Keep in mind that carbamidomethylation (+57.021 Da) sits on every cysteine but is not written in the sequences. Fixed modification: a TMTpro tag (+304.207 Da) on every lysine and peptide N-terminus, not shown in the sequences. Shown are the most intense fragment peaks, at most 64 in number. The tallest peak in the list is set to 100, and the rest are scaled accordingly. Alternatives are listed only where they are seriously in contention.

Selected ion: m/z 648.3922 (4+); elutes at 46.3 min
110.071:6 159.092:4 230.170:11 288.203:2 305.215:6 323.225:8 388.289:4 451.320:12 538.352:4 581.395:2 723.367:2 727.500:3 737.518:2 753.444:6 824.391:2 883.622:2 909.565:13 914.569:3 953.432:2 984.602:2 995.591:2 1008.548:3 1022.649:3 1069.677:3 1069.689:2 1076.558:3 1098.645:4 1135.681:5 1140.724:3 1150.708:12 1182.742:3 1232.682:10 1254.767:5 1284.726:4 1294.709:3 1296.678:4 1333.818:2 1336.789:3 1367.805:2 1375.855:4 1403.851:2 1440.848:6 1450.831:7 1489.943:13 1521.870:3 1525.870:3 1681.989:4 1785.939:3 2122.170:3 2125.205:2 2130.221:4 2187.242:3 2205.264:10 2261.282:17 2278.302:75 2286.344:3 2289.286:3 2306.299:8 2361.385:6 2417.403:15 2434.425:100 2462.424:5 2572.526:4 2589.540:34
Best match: KGDLQWNAGEKK
Est. probability: 0.99
Modified residues: only the fixed ones
Chemical formula: C92[13C]28H196N22[15N]8O31
Intensity explained: 17%
Bonds covered: 9 of 11
Species: Rattus norvegicus
Neutral mass: 2589.540 Da
Order not shown by the fragments: G2-D3, G9-E10
Identified fragments:
- 159.09: imm W
- 305.22: intact tag
- 451.32: y1
- 737.52: b1
- 883.62: y2
- 909.57: b3
- 1022.65: b4
- 1069.69: y4
- 1140.72: y5
- 1150.71: b5
- 1254.77: y6
- 1336.79: b6
- 1440.85: y7
- 1450.83: b7
- 1521.87: b8
- 1681.99: y9

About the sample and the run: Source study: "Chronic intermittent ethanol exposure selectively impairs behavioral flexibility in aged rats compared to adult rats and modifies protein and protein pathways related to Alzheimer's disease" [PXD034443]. The sample material stems from Rattus norvegicus. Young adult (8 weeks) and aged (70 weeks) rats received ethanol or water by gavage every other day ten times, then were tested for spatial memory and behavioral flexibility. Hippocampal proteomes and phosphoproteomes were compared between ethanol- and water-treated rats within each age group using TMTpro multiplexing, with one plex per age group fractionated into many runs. Experimental condition: material: hippocampus; time: young adult (8 weeks old at start); tmt mix: ethanol gavage and water gavage rats; fraction: 14. Peptides were generated by digestion with trypsin. The instrument used was Q Exactive HF.